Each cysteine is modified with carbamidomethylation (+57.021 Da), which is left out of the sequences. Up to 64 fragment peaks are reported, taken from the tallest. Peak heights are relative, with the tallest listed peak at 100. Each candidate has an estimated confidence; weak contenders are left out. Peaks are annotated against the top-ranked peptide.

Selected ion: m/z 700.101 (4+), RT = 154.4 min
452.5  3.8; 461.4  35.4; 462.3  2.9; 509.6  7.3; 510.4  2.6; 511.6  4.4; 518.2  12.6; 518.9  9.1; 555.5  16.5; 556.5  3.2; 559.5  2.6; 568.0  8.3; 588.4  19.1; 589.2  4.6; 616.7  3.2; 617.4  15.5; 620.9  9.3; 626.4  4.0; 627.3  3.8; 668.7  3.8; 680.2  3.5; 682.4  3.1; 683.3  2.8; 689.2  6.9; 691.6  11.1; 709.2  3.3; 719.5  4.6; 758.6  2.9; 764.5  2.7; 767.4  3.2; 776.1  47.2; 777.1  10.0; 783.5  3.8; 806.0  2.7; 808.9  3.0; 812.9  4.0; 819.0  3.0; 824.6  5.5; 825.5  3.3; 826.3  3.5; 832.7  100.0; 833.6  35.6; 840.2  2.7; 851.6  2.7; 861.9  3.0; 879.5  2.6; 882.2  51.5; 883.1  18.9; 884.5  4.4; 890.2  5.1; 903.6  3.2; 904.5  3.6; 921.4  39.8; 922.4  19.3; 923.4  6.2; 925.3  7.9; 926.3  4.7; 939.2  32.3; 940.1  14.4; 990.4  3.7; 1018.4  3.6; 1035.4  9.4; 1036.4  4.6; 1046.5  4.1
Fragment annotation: nothing assigned
Best hit: none found
Observed mass: 2796.375 Da

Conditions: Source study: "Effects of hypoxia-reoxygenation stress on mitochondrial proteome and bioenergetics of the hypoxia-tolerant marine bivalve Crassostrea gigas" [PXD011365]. Sample from Magallana gigas. Conditions of this sample: material: gill mitochondria; extract: phosphoprotein-enriched mitochondrial proteins. The proteins had been digested by trypsin. Dissociation method: CID. Fragment masses are of low resolution, good to about 0.5 m/z.